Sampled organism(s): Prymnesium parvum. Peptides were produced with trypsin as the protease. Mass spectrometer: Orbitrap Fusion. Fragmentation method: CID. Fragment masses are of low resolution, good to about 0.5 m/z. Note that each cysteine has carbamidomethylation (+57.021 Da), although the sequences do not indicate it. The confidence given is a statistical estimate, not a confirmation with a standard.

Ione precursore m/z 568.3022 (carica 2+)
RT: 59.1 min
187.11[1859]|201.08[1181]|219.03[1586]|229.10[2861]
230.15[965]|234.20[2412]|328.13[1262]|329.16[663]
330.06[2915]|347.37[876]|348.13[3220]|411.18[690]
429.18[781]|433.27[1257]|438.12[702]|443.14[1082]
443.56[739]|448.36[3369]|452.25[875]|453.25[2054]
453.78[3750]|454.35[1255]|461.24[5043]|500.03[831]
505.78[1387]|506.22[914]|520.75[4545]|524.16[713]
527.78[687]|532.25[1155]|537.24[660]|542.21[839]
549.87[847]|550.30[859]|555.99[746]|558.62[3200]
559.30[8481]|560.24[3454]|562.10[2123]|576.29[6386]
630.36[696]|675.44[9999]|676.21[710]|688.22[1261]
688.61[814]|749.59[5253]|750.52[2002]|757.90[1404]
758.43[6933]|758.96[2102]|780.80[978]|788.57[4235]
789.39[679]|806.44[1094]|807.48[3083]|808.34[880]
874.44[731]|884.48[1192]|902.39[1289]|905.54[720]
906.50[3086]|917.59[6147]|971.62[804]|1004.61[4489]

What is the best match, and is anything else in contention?
- MSELVQTISK (very strong)

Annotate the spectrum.
234.20: y(2) +SK | 347.37: y(3) +I | 448.36: y(4) +T | 576.29: y(5) +Q | 675.44: y(6) +V | 788.57: y(7) +L | 917.59: y(8) +E | 1004.61: y(9) +S | 219.03: b(2) +MS | 348.13: b(3) +E | 461.24: b(4) +L | 688.22: b(6) +VQ | 789.39: b(7) +T | 902.39: b(8) +I | 201.08: b(2)-H2O | 330.06: b(3)-H2O | 443.14: b(4)-H2O | 542.21: b(5)-H2O | 884.48: b(8)-H2O | 971.62: b(9)-H2O | 433.27: a(4) | 874.44: a(8) | 559.30: precursor-H2O^2

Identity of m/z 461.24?
m/z 461.24 represents b(4), namely the first 4 residues (MSEL), charge 1+.

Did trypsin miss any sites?
The peptide contains none.

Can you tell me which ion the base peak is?
m/z 675.44 is identified as y(6), representing the last 6 residues (VQTISK), charge 1+.